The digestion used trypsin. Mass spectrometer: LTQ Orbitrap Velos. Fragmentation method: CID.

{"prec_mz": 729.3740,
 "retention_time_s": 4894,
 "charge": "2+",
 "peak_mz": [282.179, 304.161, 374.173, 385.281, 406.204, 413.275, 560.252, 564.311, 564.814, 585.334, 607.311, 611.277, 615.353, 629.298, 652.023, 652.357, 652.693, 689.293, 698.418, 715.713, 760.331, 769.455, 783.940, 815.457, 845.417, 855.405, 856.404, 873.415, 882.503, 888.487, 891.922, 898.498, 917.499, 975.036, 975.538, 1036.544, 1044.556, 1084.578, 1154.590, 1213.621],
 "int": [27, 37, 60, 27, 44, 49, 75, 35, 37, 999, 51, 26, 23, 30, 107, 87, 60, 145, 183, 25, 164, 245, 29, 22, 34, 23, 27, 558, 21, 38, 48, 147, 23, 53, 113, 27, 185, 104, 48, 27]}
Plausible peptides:
1) MLEWEAIPAIER	99%
Calculated mass: 1456.7384 Da
Error: -3.4 ppm
Share of listed intensity explained: 72%
Observed mass: 1456.733 Da
Stretches of unproven order: M1-L2, P8-I10, E11-R12
Fragment ions:
y2 304.161
y5 585.334
y6 698.418
y7 769.455
y8 898.498
y9 1084.578
y10 1213.621
y10 2+ 607.311
b3 374.173
b4 560.252
b5 689.293
b6 760.331
b7 873.415
b10 1154.590
b7-H2O 855.405
a7 845.417
internal AIP 282.179